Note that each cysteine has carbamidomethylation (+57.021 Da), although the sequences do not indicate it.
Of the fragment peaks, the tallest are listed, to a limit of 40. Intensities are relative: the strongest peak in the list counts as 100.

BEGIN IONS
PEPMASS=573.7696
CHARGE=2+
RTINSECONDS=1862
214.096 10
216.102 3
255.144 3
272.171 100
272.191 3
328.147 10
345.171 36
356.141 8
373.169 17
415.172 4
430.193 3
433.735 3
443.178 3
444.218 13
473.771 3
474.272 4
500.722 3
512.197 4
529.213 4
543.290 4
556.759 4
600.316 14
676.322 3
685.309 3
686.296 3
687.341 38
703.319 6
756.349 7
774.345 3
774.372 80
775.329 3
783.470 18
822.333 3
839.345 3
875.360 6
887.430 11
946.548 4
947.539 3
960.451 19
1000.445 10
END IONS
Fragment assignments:
255.144: y2-NH3
272.171: y2
345.171: a2
373.169: b2
444.218: y4
529.213: b4-H2O
543.290: y5
600.316: y6
685.309: b6-H2O
687.341: y7
703.319: b6
774.372: y8
875.360: b8
960.451: y9
Possible identities: {"WWSSGVGDPR": 0.99}
Theoretical neutral mass: 1145.5254 Da
Intensity explained: 72%
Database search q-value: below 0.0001
Observed mass: 1145.525 Da

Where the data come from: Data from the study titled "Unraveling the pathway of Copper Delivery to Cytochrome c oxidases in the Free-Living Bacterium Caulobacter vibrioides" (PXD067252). The analysed material came from Caulobacter vibrioides NA1000. Conditions of this sample: strain: NA1000; material: whole cells. Proteolytic enzyme: trypsin. Which instrument? timsTOF Pro.